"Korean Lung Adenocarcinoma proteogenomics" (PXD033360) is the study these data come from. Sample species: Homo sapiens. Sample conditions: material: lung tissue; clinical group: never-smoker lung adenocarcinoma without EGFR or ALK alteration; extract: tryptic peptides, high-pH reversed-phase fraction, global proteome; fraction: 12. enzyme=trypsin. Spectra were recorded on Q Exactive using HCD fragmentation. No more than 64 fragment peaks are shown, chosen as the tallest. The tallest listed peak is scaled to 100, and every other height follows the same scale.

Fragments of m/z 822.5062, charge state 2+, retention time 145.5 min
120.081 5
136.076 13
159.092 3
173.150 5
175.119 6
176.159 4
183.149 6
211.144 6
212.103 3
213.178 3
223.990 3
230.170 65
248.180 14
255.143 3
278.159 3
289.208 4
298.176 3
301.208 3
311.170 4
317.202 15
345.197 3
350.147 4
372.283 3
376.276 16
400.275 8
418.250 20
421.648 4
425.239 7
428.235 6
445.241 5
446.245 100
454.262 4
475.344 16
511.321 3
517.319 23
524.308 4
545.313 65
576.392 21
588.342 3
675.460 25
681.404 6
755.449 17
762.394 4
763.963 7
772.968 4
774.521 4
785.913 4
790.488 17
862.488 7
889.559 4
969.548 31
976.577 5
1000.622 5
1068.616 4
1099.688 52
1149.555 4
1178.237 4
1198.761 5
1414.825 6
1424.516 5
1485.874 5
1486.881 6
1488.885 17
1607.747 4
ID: (tmt)-SEVPLVDVTK(tmt)V
Confidence: almost certain, 99%
Modifications: a TMT 6/10/11-plex tag on the N-terminus and a TMT 6/10/11-plex tag on K10
Chemical formula: C69[13C]8H132N14[15N]2O22
Precursor error: +4.1 ppm
Intensity explained: 71%
Bond coverage: 9 of 10
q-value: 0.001
Species: Homo sapiens
Order not fixed by the main ion series: P4-L5
Interpreted peaks: 475.344 y_2 +K(tmt)V, 576.392 y_3 +T, 675.460 y_4 +V, 790.488 y_5 +D, 889.559 y_6 +V, 1099.688 y_8 +PL, 1198.761 y_9 +V, 317.202 b_1 +(tmt)-S, 446.245 b_2 +E, 545.313 b_3 +V, 755.449 b_5 +PL, 969.548 b_7 +VD, 1068.616 b_8 +V, 763.963 b_10^2+ +TK(tmt), 428.235 b_2-H2O, 289.208 a_1, 418.250 a_2, 517.319 a_3, 183.149 int. PL-CO, 211.144 int. PL, 425.239 int. PLVD, 524.308 int. PLVDV, 230.170 tag ion